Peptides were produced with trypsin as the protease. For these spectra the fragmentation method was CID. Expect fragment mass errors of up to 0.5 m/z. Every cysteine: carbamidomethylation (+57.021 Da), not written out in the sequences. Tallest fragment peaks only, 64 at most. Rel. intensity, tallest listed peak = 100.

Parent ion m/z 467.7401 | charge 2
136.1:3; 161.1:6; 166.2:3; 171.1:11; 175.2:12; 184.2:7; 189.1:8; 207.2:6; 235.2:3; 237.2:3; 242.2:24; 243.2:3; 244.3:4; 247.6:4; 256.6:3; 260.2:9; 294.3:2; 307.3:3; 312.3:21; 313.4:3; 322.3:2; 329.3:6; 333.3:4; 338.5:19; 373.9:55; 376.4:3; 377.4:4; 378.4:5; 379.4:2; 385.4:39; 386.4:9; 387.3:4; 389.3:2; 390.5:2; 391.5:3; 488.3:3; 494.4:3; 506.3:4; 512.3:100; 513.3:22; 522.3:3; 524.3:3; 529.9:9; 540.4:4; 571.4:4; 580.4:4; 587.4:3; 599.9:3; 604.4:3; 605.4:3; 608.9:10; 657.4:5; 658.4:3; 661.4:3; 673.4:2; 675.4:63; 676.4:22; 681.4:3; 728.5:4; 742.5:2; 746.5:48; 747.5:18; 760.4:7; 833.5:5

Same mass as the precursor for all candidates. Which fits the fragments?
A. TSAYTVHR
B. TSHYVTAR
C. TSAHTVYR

A, sequence TSAYTVHR. In terms of matched b and y ions, the counts are 13 for A, 8 for B and 9 for C.

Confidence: near certain
Fragment annotation:
y1: 175.2
y2: 312.3
y4: 512.3
y5: 675.4
y5++: 338.5
y6: 746.5
y6++: 373.9
y7: 833.5
b2: 189.1
b3: 260.2
b5: 524.3
b7: 760.4
y2-H2O: 294.3
y4-H2O: 494.4
y5-H2O: 657.4
y6-H2O: 728.5
b2-H2O: 171.1
b3-H2O: 242.2
b5-H2O: 506.3
b6-H2O: 605.4
b7-H2O: 742.5
a2: 161.1
imm(Y): 136.1
y4 M+1: 513.3
y5 M+1: 676.4
y6 M+1: 747.5